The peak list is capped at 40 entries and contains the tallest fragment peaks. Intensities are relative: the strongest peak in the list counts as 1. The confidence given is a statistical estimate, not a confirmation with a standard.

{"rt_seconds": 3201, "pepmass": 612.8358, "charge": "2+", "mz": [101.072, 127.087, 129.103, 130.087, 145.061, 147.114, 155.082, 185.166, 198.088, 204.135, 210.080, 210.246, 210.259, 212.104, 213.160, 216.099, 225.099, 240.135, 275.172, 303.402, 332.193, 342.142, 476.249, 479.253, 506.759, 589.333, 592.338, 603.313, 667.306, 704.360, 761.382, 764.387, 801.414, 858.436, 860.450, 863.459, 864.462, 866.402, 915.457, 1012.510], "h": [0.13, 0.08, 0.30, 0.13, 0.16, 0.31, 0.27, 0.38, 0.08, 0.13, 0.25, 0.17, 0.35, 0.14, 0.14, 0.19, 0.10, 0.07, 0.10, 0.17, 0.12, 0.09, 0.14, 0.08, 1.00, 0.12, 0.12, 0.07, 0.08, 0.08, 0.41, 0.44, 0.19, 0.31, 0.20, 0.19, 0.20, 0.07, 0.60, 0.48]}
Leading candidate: LVPGGPTEQAQK
Posterior probability: 99%
Mods: none
Molecular formula: C53H89N15O18
Theoretical neutral mass: 1223.6510 Da
Precursor error: +4.9 ppm
Intensity explained: 55%
Backbone bonds with an ion: 8 of 11
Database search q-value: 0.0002
Protein: RutC family protein UK114 (UK114, Q9V3W0)
Organism: Drosophila melanogaster
Observed mass: 1223.657 Da
Order not fixed by the main ion series: L1-V2, E8-A10
What each peak is: 101.072 immonium Q, 127.087 internal PG-CO, 129.103 y1-H2O, 130.087 y1-NH3, 147.114 y1, 155.082 internal PG, 185.166 a2, 212.104 internal PGG, 213.160 b2, 275.172 y2, 506.759 y10^2+, 603.313 y5, 704.360 y6, 801.414 y7, 858.436 y8, 915.457 y9, 1012.510 y10

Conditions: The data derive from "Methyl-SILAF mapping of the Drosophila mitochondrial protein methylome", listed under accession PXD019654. Origin (species): Drosophila melanogaster. The protease used was trypsin. These are HCD spectra.